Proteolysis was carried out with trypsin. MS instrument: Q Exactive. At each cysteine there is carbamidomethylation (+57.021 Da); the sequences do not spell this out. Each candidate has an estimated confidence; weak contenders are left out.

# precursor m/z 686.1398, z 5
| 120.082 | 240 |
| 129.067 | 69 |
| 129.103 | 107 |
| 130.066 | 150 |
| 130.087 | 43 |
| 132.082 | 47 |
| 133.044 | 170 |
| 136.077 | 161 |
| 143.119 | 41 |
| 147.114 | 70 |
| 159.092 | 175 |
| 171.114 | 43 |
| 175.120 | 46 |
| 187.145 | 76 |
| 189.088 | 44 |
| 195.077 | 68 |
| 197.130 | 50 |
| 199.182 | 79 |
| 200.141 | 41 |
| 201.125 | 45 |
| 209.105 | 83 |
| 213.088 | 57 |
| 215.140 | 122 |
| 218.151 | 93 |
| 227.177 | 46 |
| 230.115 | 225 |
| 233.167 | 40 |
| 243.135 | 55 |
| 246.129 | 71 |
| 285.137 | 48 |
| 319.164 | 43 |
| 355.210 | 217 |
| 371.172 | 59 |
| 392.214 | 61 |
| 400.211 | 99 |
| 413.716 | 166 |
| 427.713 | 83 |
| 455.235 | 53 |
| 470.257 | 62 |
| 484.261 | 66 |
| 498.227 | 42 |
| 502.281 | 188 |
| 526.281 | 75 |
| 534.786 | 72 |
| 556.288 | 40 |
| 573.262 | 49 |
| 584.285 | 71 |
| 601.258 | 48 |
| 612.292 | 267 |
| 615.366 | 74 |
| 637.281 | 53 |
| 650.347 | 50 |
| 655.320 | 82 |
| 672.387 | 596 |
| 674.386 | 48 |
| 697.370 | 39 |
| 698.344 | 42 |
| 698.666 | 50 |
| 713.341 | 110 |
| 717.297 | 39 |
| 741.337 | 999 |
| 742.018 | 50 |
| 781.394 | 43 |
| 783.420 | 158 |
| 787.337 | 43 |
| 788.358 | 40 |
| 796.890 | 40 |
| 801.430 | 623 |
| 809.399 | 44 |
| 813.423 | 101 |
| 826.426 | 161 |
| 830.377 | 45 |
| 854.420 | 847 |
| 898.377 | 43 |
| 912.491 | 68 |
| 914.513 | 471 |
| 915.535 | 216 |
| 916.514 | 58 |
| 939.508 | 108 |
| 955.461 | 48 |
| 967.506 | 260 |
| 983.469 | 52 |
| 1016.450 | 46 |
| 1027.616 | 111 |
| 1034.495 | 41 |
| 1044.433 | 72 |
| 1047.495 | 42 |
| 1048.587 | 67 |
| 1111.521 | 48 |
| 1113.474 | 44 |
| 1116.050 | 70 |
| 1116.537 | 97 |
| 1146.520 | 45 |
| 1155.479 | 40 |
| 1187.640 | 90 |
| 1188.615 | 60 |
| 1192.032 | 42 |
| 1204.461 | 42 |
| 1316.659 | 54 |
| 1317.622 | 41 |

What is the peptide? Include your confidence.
{"GWRPDEILTQYGGHWWQECLLEGLFHAK": "99%"}

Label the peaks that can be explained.
147.114 -> y1, 218.151 -> y2, 355.210 -> y3, 502.281 -> y4, 615.366 -> y5, 672.387 -> y6, 801.430 -> y7, 914.513 -> y8, 1187.640 -> y10, 1034.495 -> y17^2+, 400.211 -> b3, 612.292 -> b5, 741.337 -> b6, 371.172 -> b6^2+, 854.420 -> b7, 427.713 -> b7^2+, 967.506 -> b8, 484.261 -> b8^2+, 534.786 -> b9^2+, 129.103 -> y1-18, 130.087 -> y1-17, 200.141 -> y2-18, 201.125 -> y2-17, 783.420 -> y7-18, 392.214 -> y7-18^2+, 796.890 -> b14-18^2+, 983.469 -> b16-17^2+, 1047.495 -> b17-17^2+, 1111.521 -> b18-18^2+, 1192.032 -> b19-17^2+, 713.341 -> a6, 826.426 -> a7, 939.508 -> a8, 143.119 -> internal GL-28, 171.114 -> internal GL, 187.145 -> internal LT-28, 197.130 -> internal LT-18, 199.182 -> internal IL-28, 209.105 -> internal HA, 213.088 -> internal PD, 215.140 -> internal LT, 227.177 -> internal IL, 230.115 -> internal TQ, 243.135 -> internal EI, 285.137 -> internal FH, 120.082 -> Imm-F, 133.044 -> Imm-C(cam), 136.077 -> Imm-Y, 159.092 -> Imm-W

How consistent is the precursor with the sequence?
The theoretical value, m/z 686.1354, yields a relative error of +6.5 ppm.

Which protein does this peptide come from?
Cytosolic sulfotransferase 16 (SOT16, Q9C9D0), residues 37 to 64; number of other genes with the same peptide: 2.

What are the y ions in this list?
y1, y2, y3, y4, y5, y6, y7, y8, y10 and y17.